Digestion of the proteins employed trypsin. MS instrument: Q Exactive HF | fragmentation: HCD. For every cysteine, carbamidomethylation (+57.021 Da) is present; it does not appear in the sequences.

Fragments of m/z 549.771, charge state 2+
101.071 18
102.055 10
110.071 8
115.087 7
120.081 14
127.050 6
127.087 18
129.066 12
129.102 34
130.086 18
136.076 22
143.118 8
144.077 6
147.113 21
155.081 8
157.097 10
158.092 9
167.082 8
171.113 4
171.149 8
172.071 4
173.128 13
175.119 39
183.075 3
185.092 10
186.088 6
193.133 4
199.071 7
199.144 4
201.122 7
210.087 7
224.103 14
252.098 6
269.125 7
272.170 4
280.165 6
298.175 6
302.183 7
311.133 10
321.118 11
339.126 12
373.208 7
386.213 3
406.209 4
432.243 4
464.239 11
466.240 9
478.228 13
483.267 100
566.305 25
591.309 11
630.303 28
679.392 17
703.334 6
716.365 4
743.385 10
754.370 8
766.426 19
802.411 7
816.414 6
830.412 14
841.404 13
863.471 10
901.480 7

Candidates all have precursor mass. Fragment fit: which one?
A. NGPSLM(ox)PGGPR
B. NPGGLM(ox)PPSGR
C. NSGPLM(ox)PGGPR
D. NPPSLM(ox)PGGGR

NGPSLM(ox)PGGPR (A). How many b and y ions does each candidate match? 10 for A, 3 for B, 6 for C and 1 for D.

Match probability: 99%
Assigned peaks:
483.27	y5
175.12	y1
630.30	y6
566.31	y6-CH4SO
679.39	y7-CH4SO
830.41	y8
339.13	b4-NH3
464.24	y9^2
863.47	y9-CH4SO
743.39	y7
466.24	y5-NH3
158.09	y1-NH3
269.13	b3
144.08	a2
298.18	internal PSL
252.10	b3-NH3
280.17	internal PSL-H2O
272.17	y2
432.24	y9-CH4SO^2
172.07	b2
386.21	y4